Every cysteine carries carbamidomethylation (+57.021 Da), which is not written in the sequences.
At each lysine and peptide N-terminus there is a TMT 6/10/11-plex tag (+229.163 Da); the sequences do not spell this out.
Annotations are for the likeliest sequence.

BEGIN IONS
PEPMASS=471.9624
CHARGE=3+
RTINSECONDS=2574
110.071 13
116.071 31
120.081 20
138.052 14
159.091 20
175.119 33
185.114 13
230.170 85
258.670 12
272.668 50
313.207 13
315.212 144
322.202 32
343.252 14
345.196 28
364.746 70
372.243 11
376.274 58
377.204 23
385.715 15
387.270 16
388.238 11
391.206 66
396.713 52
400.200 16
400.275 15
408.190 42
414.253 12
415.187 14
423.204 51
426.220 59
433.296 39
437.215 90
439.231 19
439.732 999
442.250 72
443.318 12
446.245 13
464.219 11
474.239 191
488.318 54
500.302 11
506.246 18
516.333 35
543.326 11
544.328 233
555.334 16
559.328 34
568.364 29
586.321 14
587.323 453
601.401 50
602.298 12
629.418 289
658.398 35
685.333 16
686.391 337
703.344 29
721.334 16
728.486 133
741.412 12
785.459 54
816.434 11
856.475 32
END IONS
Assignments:
376.274,y_1+
433.296,y_2+
516.333,y_3+
258.670,y_3++
629.418,y_4+
315.212,y_4++
728.486,y_5+
364.746,y_5++
345.196,b_1+
474.239,b_2+
587.323,b_3+
686.391,b_4+
785.459,b_5+
446.245,a_2+
559.328,a_3+
658.398,a_4+
230.170,cleaved tag
Top hit: DELVVLT(-h2o)GK
Certainty: 0.90
Formula: C59[13C]8H114N12[15N]2O18
Calculated monoisotopic mass: 1412.8645 Da
Intensity explained: 45%
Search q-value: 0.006
Protein: Phosphoenolpyruvate synthase (DQK91_06945, A0A6P1ZK04)
Location: 762-770
Taxon: Oceanidesulfovibrio marinus
Neutral mass: 1412.865 Da
Residues whose order the peaks leave open: none

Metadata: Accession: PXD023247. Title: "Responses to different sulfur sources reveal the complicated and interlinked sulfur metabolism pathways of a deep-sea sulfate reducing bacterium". Sample species: Oceanidesulfovibrio marinus. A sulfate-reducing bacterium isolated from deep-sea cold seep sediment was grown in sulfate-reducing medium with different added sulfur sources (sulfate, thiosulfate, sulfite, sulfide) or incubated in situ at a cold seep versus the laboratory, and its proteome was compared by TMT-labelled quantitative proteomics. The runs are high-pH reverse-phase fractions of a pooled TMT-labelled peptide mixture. Protease used: trypsin. Acquisition details: instrument Q Exactive Plus, fragmentation HCD.